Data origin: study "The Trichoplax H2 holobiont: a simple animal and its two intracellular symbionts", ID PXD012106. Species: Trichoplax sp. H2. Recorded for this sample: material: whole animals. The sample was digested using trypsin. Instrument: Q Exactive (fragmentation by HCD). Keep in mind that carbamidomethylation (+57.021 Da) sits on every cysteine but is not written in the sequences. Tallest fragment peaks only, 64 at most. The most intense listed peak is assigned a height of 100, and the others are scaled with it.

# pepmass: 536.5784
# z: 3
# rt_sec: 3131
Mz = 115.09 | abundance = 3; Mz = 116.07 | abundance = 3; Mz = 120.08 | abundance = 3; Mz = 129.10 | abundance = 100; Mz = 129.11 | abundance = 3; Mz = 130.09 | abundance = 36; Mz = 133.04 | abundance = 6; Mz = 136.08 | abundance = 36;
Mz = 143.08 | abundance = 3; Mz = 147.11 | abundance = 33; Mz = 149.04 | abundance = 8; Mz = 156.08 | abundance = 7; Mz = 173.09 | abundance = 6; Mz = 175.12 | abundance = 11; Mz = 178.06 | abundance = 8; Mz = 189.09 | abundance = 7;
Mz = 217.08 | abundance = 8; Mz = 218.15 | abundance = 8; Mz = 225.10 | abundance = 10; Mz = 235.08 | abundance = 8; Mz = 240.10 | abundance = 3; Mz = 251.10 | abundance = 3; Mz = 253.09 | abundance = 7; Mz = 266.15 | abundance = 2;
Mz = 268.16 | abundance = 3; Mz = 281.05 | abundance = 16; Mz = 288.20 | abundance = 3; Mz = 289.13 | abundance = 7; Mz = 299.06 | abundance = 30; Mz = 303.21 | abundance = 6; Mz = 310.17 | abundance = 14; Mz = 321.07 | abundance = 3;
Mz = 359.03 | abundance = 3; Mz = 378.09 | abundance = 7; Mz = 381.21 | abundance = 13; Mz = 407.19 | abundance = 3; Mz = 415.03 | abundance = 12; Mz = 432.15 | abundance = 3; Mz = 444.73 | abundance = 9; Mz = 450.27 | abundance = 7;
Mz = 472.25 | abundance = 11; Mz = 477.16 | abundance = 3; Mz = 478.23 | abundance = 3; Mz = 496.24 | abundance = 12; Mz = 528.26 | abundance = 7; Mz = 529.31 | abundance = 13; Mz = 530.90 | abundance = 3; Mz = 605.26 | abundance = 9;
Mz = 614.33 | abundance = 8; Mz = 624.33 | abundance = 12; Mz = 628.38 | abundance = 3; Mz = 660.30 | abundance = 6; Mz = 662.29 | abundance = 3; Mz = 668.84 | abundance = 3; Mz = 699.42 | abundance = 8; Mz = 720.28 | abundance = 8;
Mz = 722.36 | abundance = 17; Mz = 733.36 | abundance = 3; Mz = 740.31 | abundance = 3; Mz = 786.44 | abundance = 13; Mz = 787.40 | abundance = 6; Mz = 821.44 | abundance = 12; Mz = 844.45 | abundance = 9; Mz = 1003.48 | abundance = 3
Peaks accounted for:
m/z 147.11: y1
m/z 218.15: y2
m/z 381.21: y3
m/z 496.24: y4
m/z 624.33: y5
m/z 787.40: y6
m/z 444.73: y7^2
m/z 1003.48: y8
m/z 660.30: y11^2
m/z 740.31: y12^2
m/z 289.13: b2
m/z 605.26: b5
m/z 720.28: b6
m/z 129.10: y1-H2O
m/z 130.09: y1-NH3
m/z 478.23: y4-H2O
m/z 530.90: p-NH3^3
m/z 378.09: int(CCG)
m/z 407.19: int(YKD)
m/z 432.15: int(CGVD)
m/z 477.16: int(CCGV)
m/z 133.04: C(cam) immonium
m/z 136.08: Y immonium
Hits:
#1 KCCGVDTYKDYAK (very strong, 99%)
PTMs: only the fixed ones; Formula: C68H106N18O23S2; Calculated mass: 1606.7120 Da; Precursor mass error: +0.9 ppm; Source protein: Tetraspanin (TRIADDRAFT_52140, B3RLV9); Position in protein: 129-141; Measured neutral mass: 1606.713 Da
Further peaks fit a co-eluting peptide: ATLSAVPEKR (2+), giving b2 173.09, y1 175.12, y2 303.21, y4 529.31, y5 628.38, y6 699.42, y7 786.44